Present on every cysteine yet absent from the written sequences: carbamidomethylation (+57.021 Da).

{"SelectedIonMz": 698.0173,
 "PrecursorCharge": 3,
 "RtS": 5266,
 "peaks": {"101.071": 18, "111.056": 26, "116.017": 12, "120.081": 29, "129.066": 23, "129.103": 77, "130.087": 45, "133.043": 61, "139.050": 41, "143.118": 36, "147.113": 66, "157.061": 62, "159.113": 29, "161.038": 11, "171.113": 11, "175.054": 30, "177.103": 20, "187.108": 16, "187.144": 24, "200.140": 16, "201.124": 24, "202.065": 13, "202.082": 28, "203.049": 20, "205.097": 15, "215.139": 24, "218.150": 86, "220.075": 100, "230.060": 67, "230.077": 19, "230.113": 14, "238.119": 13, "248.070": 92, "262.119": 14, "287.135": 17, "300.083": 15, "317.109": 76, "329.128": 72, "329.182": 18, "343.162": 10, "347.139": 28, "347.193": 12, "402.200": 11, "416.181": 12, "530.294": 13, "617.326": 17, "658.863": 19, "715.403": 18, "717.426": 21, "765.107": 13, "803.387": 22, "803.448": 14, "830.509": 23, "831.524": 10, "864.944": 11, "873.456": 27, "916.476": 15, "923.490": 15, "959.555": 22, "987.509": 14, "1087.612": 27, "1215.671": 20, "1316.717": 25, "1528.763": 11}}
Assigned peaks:
  147.113 y1
  218.150 y2
  347.193 y3
  717.426 y6
  830.509 y7
  959.555 y8
  1087.612 y9
  1215.671 y10
  1316.717 y11
  658.863 y11++
  715.403 y12++
  873.456 y15++
  248.070 b2
  347.139 b3
  129.103 y1-H2O
  130.087 y1-NH3
  200.140 y2-H2O
  201.124 y2-NH3
  329.182 y3-H2O
  864.944 y15-NH3++
  230.060 b2-H2O
  329.128 b3-H2O
  133.043 a1
  220.075 a2
  159.113 internal-SV-CO
  187.108 internal-SV
  187.144 internal-LT-CO
  202.082 internal-SN
  215.139 internal-LT
  230.077 internal-ND
  230.113 internal-TQ
  317.109 internal-SND
  343.162 internal-NDL
  416.181 internal-VSND
  101.071 immonium Q
Top candidate: CSVSNDLTQQEIRTLEAK
Assignment confidence: secure
Modifications: only the fixed ones
Formula: C85H146N26O33S
Calculated monoisotopic mass: 2091.0266 Da
Cleavages seen: 12 of 17
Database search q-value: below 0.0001
Species: Mus musculus
Precursor neutral mass: 2091.030 Da
Order not shown by the fragments: C1-S2, S4-D6, R13-L15

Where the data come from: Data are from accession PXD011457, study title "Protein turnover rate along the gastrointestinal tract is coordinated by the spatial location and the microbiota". The biological source of the sample is Mus musculus. Proteins were cut into peptides with trypsin. Fragmentation mode: HCD.